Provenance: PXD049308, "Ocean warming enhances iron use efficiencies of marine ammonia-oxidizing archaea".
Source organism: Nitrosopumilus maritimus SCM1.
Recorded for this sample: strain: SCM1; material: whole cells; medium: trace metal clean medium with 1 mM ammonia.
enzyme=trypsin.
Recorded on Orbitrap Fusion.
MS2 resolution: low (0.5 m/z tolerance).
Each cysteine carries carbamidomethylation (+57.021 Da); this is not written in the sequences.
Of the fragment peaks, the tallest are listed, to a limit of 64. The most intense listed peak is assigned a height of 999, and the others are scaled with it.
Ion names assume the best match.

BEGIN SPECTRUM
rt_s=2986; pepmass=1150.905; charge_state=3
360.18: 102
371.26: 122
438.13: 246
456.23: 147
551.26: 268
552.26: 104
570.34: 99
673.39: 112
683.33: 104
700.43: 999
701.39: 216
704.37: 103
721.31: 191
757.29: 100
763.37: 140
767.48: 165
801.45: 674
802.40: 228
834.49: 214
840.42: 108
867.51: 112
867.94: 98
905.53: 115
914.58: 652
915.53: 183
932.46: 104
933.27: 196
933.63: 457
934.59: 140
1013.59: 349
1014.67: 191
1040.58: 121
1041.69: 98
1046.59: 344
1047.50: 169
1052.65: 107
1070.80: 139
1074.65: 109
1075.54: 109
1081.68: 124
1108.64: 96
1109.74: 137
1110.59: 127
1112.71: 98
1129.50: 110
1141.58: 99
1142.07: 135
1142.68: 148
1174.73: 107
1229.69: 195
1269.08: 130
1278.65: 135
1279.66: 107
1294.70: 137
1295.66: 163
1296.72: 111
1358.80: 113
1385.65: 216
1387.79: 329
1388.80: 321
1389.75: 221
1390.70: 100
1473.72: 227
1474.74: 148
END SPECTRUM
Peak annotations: {"y(6)": 700.43, "y(7)": 801.45, "y(8)": 914.58, "y(9)": 1013.59, "b(10)": 1046.59, "b(13)-NH3": 1387.79, "b(13)-NH3 M+1": 1388.80, "y(7) M+1": 802.40, "y(13)": 1473.72, "y(6) M+1": 701.39, "b(8)": 834.49, "b(17)(2+)": 933.27, "y(11)": 1229.69, "y(9) M+1": 1014.67, "b(7)": 721.31, "b(10) M+1": 1047.50, "y(10)": 1142.68, "y(13) M+1": 1474.74, "b(23)(2+)": 1269.08, "a(9)": 905.53, "y(12)": 1358.80, "b(16)(2+)": 867.51, "y(19)(2+)": 1074.65, "b(11)": 1174.73, "y(6)-NH3": 683.33, "b(7)-NH3": 704.37}
ID: IGHVNEALVLQETDVDMIDESEVLTPADELR
Conf.: 0.99
Mods: none; Explained intensity: 55%; Cleavages seen: 15 of 30; Protein: pyridoxal 5'-phosphate synthase (glutamine hydrolyzing) (Nmar_1479, A9A4S1); Residues: 106-136; Residues whose order the peaks leave open: I1-A7, V9-L10, T13-D16, P26-R31